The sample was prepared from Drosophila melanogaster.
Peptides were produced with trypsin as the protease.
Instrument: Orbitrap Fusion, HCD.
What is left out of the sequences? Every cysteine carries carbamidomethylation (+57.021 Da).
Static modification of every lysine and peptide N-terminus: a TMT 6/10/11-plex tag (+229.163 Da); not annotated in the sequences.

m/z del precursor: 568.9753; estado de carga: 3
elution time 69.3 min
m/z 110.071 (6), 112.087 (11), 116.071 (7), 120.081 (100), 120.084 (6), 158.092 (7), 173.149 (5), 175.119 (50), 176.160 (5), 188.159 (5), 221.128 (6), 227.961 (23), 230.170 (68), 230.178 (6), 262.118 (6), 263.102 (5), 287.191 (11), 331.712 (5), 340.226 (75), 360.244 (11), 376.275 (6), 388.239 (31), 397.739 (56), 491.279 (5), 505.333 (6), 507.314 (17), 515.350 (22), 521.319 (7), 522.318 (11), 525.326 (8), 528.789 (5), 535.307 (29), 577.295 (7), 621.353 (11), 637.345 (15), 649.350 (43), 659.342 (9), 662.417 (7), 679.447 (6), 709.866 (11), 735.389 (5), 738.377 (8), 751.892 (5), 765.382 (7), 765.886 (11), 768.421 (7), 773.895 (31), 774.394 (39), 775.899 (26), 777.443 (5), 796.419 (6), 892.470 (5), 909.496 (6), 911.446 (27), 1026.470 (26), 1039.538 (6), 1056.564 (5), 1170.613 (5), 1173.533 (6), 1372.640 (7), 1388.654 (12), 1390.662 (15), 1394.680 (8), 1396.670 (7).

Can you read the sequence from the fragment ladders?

A precursor at m/z 568.9753 with charge 3+ means a neutral mass of 1703.904 Da.

y series, reading in from the C-terminus, initial value water plus a proton (19.018):
y1 175.119: +156.101 = R
y3 679.447: +504.328 = a gap, perhaps F + K(+229.16)
y5 909.496: +230.049 = possibly D + D
y6 1056.564: +147.068 = F
y7 1170.613: +114.049 = N
Spacing between the final y ion and MH+: 534.30 = an open gap

The b series is read from the N-terminus and starts from a proton (1.007):
b1 287.191: +286.184 = G with the terminal +229.16
b2 388.239: +101.048 = T
b3 535.307: +147.068 = F
b4 649.350: +114.043 = N
b5 796.419: +147.069 = F
b6 911.446: +115.027 = D
b7 1026.470: +115.024 = D
b8 1173.533: +147.063 = F
Going from the last b ion to the whole peptide (MH+ minus water): 513.37 = a gap, perhaps K(+229.16) + R

Across the two ladders, b 1173.533 to the complement of y 175.119: 357.27 = K(+229.16)

GTFNFDDFKR, calculated mass 1703.904 Da, is the peptide that was matched.

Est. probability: 0.99
Matched peaks: 112.087 imm. R-NH3, 120.081 imm. F, 158.092 y1-NH3, 175.119 y1, 230.170 intact tag, 262.118 int(FN), 263.102 int(FD), 287.191 b1, 331.712 y3-NH3++, 340.226 y3++, 360.244 a2, 388.239 b2, 397.739 y4++, 505.333 int(FK), 507.314 a3, 515.350 y2-NH3, 528.789 y6++, 535.307 b3, 577.295 y7-NH3++, 621.353 a4, 649.350 b4, 659.342 y8++, 662.417 y3-NH3, 679.447 y3, 709.866 y9++, 735.389 int(DDFK), 768.421 a5, 777.443 y4-NH3, 796.419 b5, 892.470 y5-NH3, 909.496 y5, 911.446 b6, 1026.470 b7, 1039.538 y6-NH3, 1056.564 y6, 1170.613 y7, 1173.533 b8